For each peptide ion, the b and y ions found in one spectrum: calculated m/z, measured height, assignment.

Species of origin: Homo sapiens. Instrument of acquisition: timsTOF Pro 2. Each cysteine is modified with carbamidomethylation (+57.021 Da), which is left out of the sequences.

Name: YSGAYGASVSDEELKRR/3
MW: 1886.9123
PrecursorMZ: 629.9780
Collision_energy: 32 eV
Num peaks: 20
286.703 58 y4^2
308.124 20 b3
351.224 36 y5^2
379.161 35 b4
415.746 53 y6^2
473.259 29 y7^2
516.775 14 y8^2
542.225 7 b5
566.309 50 y9^2
599.246 23 b6
609.826 36 y10^2
645.344 54 y11^2
673.855 100 y12^2
701.442 7 y5
755.386 86 y13^2
790.905 32 y14^2
819.416 81 y15^2
830.484 7 y6
857.408 7 b16^2
862.932 34 y16^2

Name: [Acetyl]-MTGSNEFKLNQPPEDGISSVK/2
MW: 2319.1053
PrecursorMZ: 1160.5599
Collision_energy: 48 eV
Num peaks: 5
590.351 100 y6
1028.526 24 y10
1270.627 11 y12
1292.594 25 b11
1383.711 11 y13

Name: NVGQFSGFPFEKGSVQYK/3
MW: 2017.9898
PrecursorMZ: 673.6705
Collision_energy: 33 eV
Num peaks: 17
214.119 100 b2
310.176 47 y2
438.235 28 y3
543.285 17 y9^2
591.811 77 y10^2
665.346 26 y11^2
681.357 30 y6
690.321 57 b7
693.856 25 y12^2
737.372 47 y13^2
809.452 46 y7
810.906 15 y14^2
903.446 62 y16^2
938.494 28 y8
1182.615 12 y10
1386.705 15 y12
1620.806 12 y14

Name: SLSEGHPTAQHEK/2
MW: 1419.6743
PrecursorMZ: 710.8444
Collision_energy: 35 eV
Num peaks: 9
413.214 73 y3
474.219 90 b5
611.278 73 b6
612.310 100 y5
713.358 42 y6
810.410 19 y7
947.469 36 y8
1004.491 18 y9
1145.533 30 b11

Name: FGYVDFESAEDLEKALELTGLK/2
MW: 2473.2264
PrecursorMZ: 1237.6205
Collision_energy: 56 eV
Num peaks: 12
368.160 58 b3
531.350 19 y5
660.393 88 y6
773.477 26 y7
858.367 18 b7
972.609 44 y9
1016.436 75 b9
1101.651 100 y10
1145.479 18 b10
1329.762 19 y12
1458.805 18 y13
1502.632 77 b13

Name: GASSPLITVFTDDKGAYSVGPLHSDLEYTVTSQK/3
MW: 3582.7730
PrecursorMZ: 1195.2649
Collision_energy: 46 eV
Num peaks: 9
626.351 89 b7
1189.610 18 b12
1198.092 38 y22^2
1270.616 20 y11
1306.130 88 y24^2
1379.664 100 y25^2
1429.198 20 y26^2
1479.722 64 y27^2
1520.759 20 y13

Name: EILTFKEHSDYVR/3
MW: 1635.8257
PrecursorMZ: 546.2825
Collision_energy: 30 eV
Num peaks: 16
243.134 25 b2
388.688 77 y6^2
431.239 45 b7^2
437.251 63 y3
453.209 52 y7^2
517.257 91 y8^2
543.285 22 b9^2
552.278 34 y4
590.791 100 y9^2
639.310 97 y5
641.315 85 y10^2
697.857 48 y11^2
776.369 54 y6
905.411 76 y7
1033.506 48 y8
1180.575 44 y9

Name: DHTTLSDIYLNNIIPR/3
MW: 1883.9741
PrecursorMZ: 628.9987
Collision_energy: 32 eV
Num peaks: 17
253.093 94 b2
272.172 17 y2
354.141 32 b3
385.256 89 y3
385.669 69 b7^2
455.188 15 b4
498.340 68 y4
568.273 58 b5
612.383 49 y5
637.307 83 b11^2
655.305 51 b6
726.426 100 y6
770.332 15 b7
839.510 72 y7
883.416 77 b8
1002.573 63 y8
1046.479 57 b9